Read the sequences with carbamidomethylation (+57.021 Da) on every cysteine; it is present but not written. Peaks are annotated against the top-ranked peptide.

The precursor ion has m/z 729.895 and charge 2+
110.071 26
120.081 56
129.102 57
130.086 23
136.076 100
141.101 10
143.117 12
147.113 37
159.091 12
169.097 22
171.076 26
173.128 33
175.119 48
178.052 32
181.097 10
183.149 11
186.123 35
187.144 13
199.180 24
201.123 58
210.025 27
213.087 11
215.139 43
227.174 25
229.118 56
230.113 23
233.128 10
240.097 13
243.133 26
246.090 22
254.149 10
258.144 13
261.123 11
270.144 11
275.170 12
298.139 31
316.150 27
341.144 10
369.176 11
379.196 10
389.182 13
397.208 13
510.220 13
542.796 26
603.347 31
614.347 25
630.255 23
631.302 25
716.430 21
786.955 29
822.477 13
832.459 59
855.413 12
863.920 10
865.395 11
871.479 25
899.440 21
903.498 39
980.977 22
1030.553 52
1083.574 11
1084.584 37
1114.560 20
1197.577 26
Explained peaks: y1 at 147.113; y2 at 275.170; y5 at 603.347; y6 at 716.430; y9 at 1030.553; b2 at 229.118; b3 at 316.150; y1-H2O at 129.102; y1-NH3 at 130.086; y2-NH3 at 258.144; b3-H2O at 298.139; a2 at 201.123
Leading candidate: IDSLS[+27.9949]AQLSQLQK, probability 0.85
Formula: C62H107N17O23; Protein: Prelamin-A/C (LMNA, P02545); Residues whose order the peaks leave open: I1-D2, S5-Q7, S9-L11

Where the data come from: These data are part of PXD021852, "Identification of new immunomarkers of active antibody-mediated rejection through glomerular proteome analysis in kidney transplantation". Material from Homo sapiens was analysed. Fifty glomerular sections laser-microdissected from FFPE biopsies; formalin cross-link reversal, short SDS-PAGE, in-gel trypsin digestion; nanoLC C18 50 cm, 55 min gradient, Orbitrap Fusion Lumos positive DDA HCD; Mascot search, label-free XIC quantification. Sample details: material: laser-microdissected glomeruli from FFPE kidney allograft biopsy. The peptides result from digestion with trypsin. Instrument | Orbitrap Fusion Lumos.